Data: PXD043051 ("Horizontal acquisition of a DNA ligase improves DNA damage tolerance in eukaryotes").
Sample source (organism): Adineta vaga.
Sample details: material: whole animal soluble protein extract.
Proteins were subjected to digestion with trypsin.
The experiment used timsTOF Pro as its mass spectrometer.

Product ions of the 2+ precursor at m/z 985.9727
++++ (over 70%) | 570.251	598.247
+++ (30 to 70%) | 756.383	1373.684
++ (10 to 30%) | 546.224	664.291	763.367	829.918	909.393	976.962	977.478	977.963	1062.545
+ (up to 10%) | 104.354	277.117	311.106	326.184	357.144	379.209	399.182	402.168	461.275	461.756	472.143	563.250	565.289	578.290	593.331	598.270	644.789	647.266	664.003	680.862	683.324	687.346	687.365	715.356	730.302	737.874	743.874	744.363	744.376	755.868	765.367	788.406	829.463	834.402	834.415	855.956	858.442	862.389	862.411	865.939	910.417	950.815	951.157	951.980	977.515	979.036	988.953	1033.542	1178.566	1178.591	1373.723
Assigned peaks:
563.250,y5
664.291,y6
763.367,y7
862.411,y8
1373.684,y13
687.346,y13++
755.868,y14++
598.247,b5
402.168,y3-NH3
546.224,y5-NH3
647.266,y6-NH3
570.251,a5
976.962,prec-H2O++
Assignment: C[Pyro-carbamidomethyl]VAFHPVESVVVTGSEDR (long shot, 35%)